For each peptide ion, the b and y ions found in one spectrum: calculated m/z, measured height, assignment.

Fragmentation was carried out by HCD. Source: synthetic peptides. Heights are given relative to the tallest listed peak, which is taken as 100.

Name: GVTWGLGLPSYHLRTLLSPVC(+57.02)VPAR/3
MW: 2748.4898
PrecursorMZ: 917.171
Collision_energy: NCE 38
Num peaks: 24
157.097 21 b2
175.119 52 y1
258.145 21 b3
343.209 21 y3
442.277 5 y4
602.308 10 y5
701.376 7 y6
769.417 5 b14^2+
798.429 23 y7
809.964 9 y14^2+
885.461 28 y8
891.496 6 y15^2+
935.012 6 y16^2+
983.538 100 y17^2+
998.545 21 y9
1040.080 13 y18^2+
1068.591 57 y19^2+
1111.629 14 y10
1125.133 17 y20^2+
1131.583 5 b11
1153.644 56 y21^2+
1154.617 51 b21^2+
1212.677 22 y11
1246.683 9 y22^2+

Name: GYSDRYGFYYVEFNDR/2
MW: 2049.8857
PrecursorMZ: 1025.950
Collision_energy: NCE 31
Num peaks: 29
175.119 61 y1
221.092 6 b2
290.146 5 y2
308.124 4 b3
404.189 5 y3
551.257 32 y4
579.252 15 b5
636.770 5 b10^2+
680.300 12 y5
742.315 3 b6
779.368 10 y6
799.337 5 b7
814.878 100 y12^2+
872.392 5 y13^2+
915.908 8 y14^2+
942.432 18 y7
946.405 6 b8
997.439 2 y15^2+
1105.495 18 y8
1109.469 13 b9
1252.563 10 y9
1272.532 13 b10
1309.585 35 y10
1371.600 14 b11
1472.648 41 y11
1500.643 31 b12
1647.711 5 b13
1761.754 3 b14
1876.781 35 b15

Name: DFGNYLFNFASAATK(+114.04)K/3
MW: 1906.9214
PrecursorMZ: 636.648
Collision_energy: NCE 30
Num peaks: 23
147.113 18 y1
263.103 32 b2
316.690 5 y5^2+
320.124 10 b3
360.206 5 y6^2+
389.251 16 y2
434.167 8 b4
490.298 26 y3
561.336 43 y4
597.230 13 b5
599.814 7 y10^2+
632.373 35 y5
656.356 8 y11^2+
710.314 15 b6
719.405 100 y6
790.442 57 y7
823.420 12 y14^2+
857.383 8 b7
937.510 32 y8
971.426 14 b8
1051.553 23 y9
1118.494 6 b9
1198.621 20 y10

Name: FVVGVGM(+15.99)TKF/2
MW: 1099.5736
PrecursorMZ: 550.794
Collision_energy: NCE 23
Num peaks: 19
166.086 12 y1
247.144 65 b2
294.181 2 y2
346.213 15 b3
395.229 2 y3
403.234 10 b4
427.726 31 y8^2+
468.255 6 b9^2+
477.260 2 y9^2+
502.302 10 b5
559.324 1 b6
599.286 26 y5
698.354 9 y6
706.359 1 b7
755.376 51 y7
807.407 3 b8
854.444 100 y8
935.502 5 b9
953.512 3 y9

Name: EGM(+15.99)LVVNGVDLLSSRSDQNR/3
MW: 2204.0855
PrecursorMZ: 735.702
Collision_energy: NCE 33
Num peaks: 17
175.119 11 y1
187.071 2 b2
334.107 20 b3
417.220 19 y3
447.191 7 b4
475.226 1 y8^2+
546.259 2 b5
588.310 27 y10^2+
619.279 2 y5
645.823 5 y11^2+
695.358 2 y12^2+
723.868 20 y13^2+
780.890 38 y14^2+
793.914 2 b15^2+
830.424 100 y15^2+
879.958 42 y16^2+
936.500 23 y17^2+

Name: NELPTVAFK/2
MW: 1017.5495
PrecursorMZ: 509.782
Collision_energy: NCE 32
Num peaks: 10
147.113 23 y1
244.093 58 b2
294.181 9 y2
331.697 18 y6^2+
357.177 20 b3
365.218 11 y3
464.287 8 y4
565.334 6 y5
662.387 100 y6
775.471 33 y7

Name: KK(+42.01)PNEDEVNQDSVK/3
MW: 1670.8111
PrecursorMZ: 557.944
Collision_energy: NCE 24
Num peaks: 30
147.113 6 y1
246.181 2 y2
288.653 2 y5^2+
299.208 11 b2
320.177 6 b5^2+
333.213 5 y3
345.674 11 y6^2+
377.690 38 b6^2+
395.209 15 y7^2+
442.211 55 b7^2+
448.240 10 y4
459.730 3 y8^2+
491.746 17 b8^2+
510.303 3 b4
517.243 3 y9^2+
548.767 6 b9^2+
576.299 17 y5
612.796 3 b10^2+
639.346 8 b5
670.310 3 b11^2+
687.313 6 y12^2+
690.342 100 y6
713.826 1 b12^2+
754.373 13 b6
789.410 34 y7
883.416 44 b7
918.453 13 y8
982.484 6 b8
1033.480 5 y9
1096.527 1 b9

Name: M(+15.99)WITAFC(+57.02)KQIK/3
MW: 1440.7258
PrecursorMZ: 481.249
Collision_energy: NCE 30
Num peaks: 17
147.113 62 y1
260.197 18 y2
334.122 16 b2
338.694 19 y5^2+
388.255 12 y3
412.228 42 y6^2+
447.206 15 b3
447.747 38 y7^2+
498.271 100 y8^2+
516.350 29 y4
554.813 90 y9^2+
647.852 22 y10^2+
676.381 69 y5
823.449 39 y6
894.487 33 y7
995.534 32 y8
1108.618 4 y9

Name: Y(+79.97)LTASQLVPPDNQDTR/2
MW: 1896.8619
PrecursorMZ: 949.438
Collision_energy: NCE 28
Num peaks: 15
276.167 4 y2
357.121 1 b2
458.169 2 b3
471.717 1 y8^2+
633.295 5 y5
744.296 3 b6
748.322 6 y6
845.375 3 y7
857.380 8 b7
942.428 100 y8
956.449 5 b8
1041.496 9 y9
1154.580 4 y10
1282.639 2 y11
1369.671 4 y12

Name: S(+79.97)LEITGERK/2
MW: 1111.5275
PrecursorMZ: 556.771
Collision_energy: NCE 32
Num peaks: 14
147.113 2 y1
281.090 11 b2
295.666 3 y5^2+
303.214 9 y2
352.208 8 y6^2+
410.132 19 b3
416.730 15 y7^2+
432.257 3 y3
473.272 6 y8^2+
489.278 35 y4
590.326 99 y5
703.410 100 y6
832.452 39 y7
945.536 3 y8

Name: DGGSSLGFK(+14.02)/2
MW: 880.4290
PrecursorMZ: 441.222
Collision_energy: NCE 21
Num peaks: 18
161.128 14 y1
173.056 63 b2
230.077 38 b3
283.171 2 y5^2+
308.197 9 y2
317.109 24 b4
326.687 11 y6^2+
355.198 7 y7^2+
365.218 83 y3
383.708 9 y8^2+
404.141 4 b5
478.302 43 y4
517.225 3 b6
565.334 98 y5
652.366 66 y6
709.388 100 y7
721.315 2 b8
766.409 10 y8

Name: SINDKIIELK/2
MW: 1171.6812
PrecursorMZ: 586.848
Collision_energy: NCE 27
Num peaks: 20
147.113 39 y1
201.123 32 b2
260.197 73 y2
315.166 7 b3
389.239 13 y3
429.768 3 y7^2+
430.193 9 b4
457.253 2 b8^2+
486.790 79 y8^2+
502.324 17 y4
543.332 16 y9^2+
558.288 11 b5
615.408 18 y5
671.372 19 b6
743.503 26 y6
784.456 17 b7
858.529 23 y7
913.499 72 b8
972.572 100 y8
1026.583 23 b9